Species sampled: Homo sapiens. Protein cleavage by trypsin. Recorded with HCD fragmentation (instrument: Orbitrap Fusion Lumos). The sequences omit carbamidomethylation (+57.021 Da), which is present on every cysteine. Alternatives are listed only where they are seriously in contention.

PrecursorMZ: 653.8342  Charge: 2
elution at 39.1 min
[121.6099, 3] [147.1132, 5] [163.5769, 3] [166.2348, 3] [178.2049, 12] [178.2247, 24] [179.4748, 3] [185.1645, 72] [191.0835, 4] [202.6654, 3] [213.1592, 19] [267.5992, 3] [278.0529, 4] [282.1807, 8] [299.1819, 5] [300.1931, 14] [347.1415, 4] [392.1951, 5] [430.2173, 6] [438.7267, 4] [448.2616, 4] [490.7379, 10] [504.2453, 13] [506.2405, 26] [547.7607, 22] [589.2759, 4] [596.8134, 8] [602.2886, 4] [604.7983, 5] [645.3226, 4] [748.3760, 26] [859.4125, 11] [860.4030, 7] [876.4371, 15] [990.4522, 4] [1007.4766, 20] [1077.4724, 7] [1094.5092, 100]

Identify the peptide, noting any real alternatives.
VISMQK[GG]GGNMK
Certainty: 99%

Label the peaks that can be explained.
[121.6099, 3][unassigned] [147.1132, 5][y1] [163.5769, 3][unassigned] [166.2348, 3][unassigned] [178.2049, 12][unassigned] [178.2247, 24][unassigned] [179.4748, 3][unassigned] [185.1645, 72][a2] [191.0835, 4][unassigned] [202.6654, 3][unassigned] [213.1592, 19][b2] [267.5992, 3][unassigned] [278.0529, 4][unassigned] [282.1807, 8][b3-H2O] [299.1819, 5][unassigned] [300.1931, 14][b3] [347.1415, 4][int(SMQ)] [392.1951, 5][y3] [430.2173, 6][unassigned] [438.7267, 4][y7++] [448.2616, 4][unassigned] [490.7379, 10][unassigned] [504.2453, 13][y8++] [506.2405, 26][y5] [547.7607, 22][y9++] [589.2759, 4][int(SMQK[GG])] [596.8134, 8][unassigned] [602.2886, 4][unassigned] [604.7983, 5][unassigned] [645.3226, 4][p-NH3++] [748.3760, 26][y6] [859.4125, 11][y7-NH3] [860.4030, 7][unassigned] [876.4371, 15][y7] [990.4522, 4][y8-NH3] [1007.4766, 20][y8] [1077.4724, 7][y9-NH3] [1094.5092, 100][y9]

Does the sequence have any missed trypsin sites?
No missed sites.

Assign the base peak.
Ion y9 is the peak at m/z 1094.5092: the last 9 residues (SMQKGGNMK), charge 1+.